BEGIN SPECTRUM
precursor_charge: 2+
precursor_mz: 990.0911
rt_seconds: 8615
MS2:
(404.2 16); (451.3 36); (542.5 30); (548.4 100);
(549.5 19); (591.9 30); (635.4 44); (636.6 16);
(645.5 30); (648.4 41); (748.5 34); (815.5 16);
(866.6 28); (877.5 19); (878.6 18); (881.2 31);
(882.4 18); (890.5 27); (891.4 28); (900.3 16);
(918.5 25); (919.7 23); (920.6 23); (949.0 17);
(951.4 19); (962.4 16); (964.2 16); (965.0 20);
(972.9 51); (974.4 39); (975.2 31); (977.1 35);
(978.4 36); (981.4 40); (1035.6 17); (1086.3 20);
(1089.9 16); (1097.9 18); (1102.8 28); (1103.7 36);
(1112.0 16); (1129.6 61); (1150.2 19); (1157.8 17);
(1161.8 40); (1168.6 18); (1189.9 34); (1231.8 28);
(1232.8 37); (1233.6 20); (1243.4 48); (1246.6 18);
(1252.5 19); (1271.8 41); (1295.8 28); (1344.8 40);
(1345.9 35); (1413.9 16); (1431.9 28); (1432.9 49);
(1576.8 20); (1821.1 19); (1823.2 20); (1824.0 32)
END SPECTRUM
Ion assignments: y1+ 451.3, y2+ 548.4, y3+ 635.4, y4+ 748.5, y5+ 877.5, y7+ 1089.9, b1+ 404.2, b3+ 645.5, b5+ 890.5, b7+ 1102.8, b8+ 1231.8, b9+ 1344.8, b10+ 1431.9, b10-H2O+ 1413.9, parent-H2O++ 981.4, y2+ isotope 549.5, b9+ isotope 1345.9
Proposed sequence: [TMTpro]-VLQNMVLELSPK[TMTpro]
P(correct): 99%
Close rivals: n/a
Modifications: a TMTpro tag on the N-terminus and a TMTpro tag on K12 | Chemical formula: C77[13C]14H157N17[15N]4O24S | Monoisotopic mass: 1978.1782 Da | Error: -5.3 ppm | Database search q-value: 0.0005 | Species: Homo sapiens | Residues the ladder does not order: L2-Q3, N4-M5, V6-L7

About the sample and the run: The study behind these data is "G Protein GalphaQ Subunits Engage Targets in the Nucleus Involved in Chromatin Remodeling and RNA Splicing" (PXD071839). Sample: Homo sapiens. Sample conditions: strain: HEK293A; material: cells; extract: streptavidin pulldown of biotinylated proteins; multiplexed conditions: Galphaq(Q209L)-TurboID, Galphaq(wild type)-TurboID, TurboID-CaaX control. Peptides were generated by digestion with trypsin. Instrument: Orbitrap Fusion; fragmentation: CID. Fragment tolerance: 0.5 m/z.